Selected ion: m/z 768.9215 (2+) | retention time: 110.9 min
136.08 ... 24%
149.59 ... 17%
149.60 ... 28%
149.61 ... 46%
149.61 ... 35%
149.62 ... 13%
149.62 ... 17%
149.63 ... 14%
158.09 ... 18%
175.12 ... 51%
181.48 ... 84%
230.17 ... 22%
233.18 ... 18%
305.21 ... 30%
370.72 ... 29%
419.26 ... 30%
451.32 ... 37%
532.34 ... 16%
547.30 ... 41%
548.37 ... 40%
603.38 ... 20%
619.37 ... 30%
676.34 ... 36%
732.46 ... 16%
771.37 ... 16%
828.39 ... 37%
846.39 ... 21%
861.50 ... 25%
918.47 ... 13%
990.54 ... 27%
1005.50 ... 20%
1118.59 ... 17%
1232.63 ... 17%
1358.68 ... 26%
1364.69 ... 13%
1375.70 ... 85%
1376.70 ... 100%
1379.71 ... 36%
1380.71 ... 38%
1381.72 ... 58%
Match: [TMTpro]-NLSLEELQMR (prob. 99%)
Elemental formula: C59[13C]7H114N16[15N]2O21S | Mass error: -1.2 ppm | Matched intensity: 29% | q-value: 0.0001 | Observed mass: 1535.828 Da | Order not fixed by the main ion series: L7-M9
Explained peaks: 158.09 is y1-NH3, 175.12 is y1, 305.21 is intact tag, 419.26 is b1, 532.34 is b2, 547.30 is y4, 619.37 is b3, 676.34 is y5, 732.46 is b4, 861.50 is b5, 918.47 is y7, 990.54 is b6, 1005.50 is y8, 1118.59 is y9

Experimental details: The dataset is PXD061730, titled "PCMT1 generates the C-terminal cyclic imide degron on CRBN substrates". The study's record names Homo sapiens and Mus musculus. Sample conditions: run type: fraction series; material: hippocampus; tmt channels: wild type and Crbn knockout mice (4 each); fraction: 7. Protein digestion was performed with trypsin. Instrument and fragmentation method: Orbitrap Eclipse, HCD.